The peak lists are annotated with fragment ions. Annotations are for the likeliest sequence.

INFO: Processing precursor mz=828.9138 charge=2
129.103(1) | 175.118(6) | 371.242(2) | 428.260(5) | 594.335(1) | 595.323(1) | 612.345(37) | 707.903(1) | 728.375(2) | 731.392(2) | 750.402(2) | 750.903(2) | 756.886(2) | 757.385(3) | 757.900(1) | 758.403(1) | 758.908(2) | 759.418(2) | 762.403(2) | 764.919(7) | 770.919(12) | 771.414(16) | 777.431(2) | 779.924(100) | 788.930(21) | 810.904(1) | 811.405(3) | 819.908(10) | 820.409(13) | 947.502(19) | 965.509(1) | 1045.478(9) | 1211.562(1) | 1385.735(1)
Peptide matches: none found
Neutral mass: 1655.813 Da

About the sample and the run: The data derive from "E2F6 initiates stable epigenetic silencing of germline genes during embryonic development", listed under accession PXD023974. This one is from Mus musculus. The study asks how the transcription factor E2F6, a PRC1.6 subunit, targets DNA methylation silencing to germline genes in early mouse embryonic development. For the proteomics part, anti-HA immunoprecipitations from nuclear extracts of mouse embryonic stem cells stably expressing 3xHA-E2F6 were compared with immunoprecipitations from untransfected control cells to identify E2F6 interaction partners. Sample details: strain: E14TG2a embryonic stem cells; material: nuclear extract; genotype: control (no tagged E2F6); treatment: anti-HA immunoprecipitation. Mass spectrometer: Q Exactive Plus.